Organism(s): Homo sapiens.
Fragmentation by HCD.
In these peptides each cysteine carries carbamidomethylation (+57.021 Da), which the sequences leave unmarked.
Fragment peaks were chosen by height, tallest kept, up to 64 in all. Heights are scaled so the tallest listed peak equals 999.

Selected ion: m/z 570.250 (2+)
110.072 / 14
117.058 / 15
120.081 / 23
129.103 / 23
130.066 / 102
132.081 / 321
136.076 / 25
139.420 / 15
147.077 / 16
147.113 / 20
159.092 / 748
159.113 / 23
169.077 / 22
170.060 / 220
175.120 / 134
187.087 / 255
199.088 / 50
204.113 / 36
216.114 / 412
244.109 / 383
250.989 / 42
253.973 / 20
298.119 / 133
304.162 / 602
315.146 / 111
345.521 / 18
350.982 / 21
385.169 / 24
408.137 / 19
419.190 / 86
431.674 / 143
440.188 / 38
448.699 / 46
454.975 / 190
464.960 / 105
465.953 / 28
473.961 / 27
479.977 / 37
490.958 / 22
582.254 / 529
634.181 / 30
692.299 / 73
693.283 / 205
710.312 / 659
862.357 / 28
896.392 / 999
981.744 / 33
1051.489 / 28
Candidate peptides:
1) GWWQYDER (99%)
Modifications: none | Chemical formula: C53H66N14O15 | Intensity explained: 71% | Backbone bonds with an ion: 6 of 7 | Protein: E3 ubiquitin-protein ligase RNF146 (RNF146, Q9NTX7) | Organism: Homo sapiens | Observed mass: 1138.485 Da | Residues whose order the peaks leave open: G1-W2
Explained peaks:
- y6, 896.39
- imm W, 159.09
- y5, 710.31
- y2, 304.16
- y4, 582.25
- a2, 216.11
- b2, 244.11
- y5-NH3, 693.28
- y1, 175.12
- internal WQ, 315.15
- y3, 419.19
- y5-H2O, 692.30
- y6^2, 448.70
- y6-NH3^2, 440.19
- imm Y, 136.08